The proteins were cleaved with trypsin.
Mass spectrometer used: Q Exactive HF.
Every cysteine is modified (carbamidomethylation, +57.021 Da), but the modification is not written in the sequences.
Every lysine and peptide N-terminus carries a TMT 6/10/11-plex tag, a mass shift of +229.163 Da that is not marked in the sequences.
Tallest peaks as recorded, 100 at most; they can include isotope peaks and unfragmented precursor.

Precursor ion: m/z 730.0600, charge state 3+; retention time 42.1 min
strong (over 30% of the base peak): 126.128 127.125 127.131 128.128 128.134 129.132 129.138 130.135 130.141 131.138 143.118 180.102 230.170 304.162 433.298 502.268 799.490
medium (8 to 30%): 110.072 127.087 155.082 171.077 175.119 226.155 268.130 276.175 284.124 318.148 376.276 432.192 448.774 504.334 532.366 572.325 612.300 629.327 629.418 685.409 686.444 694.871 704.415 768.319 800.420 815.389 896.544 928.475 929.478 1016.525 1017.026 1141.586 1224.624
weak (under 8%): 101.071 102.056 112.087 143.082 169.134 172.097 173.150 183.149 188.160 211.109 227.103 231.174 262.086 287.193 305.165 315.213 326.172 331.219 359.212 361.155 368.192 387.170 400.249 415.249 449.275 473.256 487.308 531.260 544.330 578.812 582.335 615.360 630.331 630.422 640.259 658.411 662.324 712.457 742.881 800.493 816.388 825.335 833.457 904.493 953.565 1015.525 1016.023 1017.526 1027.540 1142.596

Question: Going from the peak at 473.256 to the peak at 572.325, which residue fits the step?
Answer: The match is valine (V): gap 99.069, residue mass 99.068.

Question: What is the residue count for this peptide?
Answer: The peptide is 15 residues long.

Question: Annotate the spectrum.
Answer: immonium Q at 101.071; immonium E at 102.056; immonium R-NH3 at 112.087; reporter ion at 126.128; reporter ion at 127.125; reporter ion at 127.131; reporter ion at 128.128; reporter ion at 128.134; reporter ion at 129.132; reporter ion at 129.138; reporter ion at 130.135; reporter ion at 130.141; reporter ion at 131.138; tag ion at 230.170; tag ion isotope at 231.174; a1 at 331.219; b1 at 359.212; y1 at 376.276; b2 at 473.256; y2-NH3 at 487.308; y2 at 504.334; a3 at 544.330; b3 at 572.325; b8++ at 578.812; b4 at 685.409; y10++ at 694.871; y4 at 704.415; b11++ at 742.881; y5 at 833.457; y6 at 904.493; y7-NH3 at 1015.525

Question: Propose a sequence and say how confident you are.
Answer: ENVLDRAEQAEAEQK
Probability correct: 99%
Runners-up: none

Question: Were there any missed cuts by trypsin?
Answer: Missed cleavage count: 1; located after R6.

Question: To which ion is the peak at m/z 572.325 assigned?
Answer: At m/z 572.325: b3, corresponding to the first 3 residues (ENV), charge 1+.

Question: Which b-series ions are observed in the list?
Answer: b1, b2, b3, b4, b8 and b11.